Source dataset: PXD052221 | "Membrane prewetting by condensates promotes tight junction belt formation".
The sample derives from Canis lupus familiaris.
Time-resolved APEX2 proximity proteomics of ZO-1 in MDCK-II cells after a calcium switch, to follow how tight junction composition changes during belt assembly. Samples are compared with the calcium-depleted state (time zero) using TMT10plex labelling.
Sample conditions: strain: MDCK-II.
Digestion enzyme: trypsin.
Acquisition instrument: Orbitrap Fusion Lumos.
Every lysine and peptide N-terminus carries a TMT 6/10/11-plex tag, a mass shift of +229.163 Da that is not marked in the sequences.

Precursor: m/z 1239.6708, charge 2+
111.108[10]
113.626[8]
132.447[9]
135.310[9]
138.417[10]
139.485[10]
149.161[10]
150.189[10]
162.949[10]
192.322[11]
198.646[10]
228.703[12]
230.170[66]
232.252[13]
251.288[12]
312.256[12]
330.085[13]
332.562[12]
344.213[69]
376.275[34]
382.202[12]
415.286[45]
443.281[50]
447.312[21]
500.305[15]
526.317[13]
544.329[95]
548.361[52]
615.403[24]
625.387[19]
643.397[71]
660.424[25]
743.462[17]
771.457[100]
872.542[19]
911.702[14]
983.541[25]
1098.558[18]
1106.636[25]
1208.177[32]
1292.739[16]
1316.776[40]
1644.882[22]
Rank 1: NVTVQPDDPISFM[Oxidation]QLTAK (firm, 99%)
Mods: oxidation on M13
Formula: C104[13C]8H182N24[15N]2O34S
Theoretical neutral mass: 2477.3242 Da
Precursor error: +1.2 ppm
Backbone bonds with an ion: 10 of 17
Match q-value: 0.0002
From protein: Coatomer subunit beta (COPB1, A0A8C0T686)
Species: Canis lupus
Precursor neutral mass: 2477.327 Da
Order not fixed by the main ion series: P6-D7, P9-L15
Matched peaks: {"376.275": "y1+", "447.312": "y2+", "548.361": "y3+", "344.213": "b1+", "443.281": "b2+", "544.329": "b3+", "643.397": "b4+", "771.457": "b5+", "983.541": "b7+", "1098.558": "b8+", "872.542": "y6-CH4SO+", "1106.636": "y8-CH4SO+", "1316.776": "y10-CH4SO+", "526.317": "b3-H2O+", "625.387": "b4-H2O+", "415.286": "a2+", "615.403": "a4+", "743.462": "a5+", "230.170": "cleaved tag"}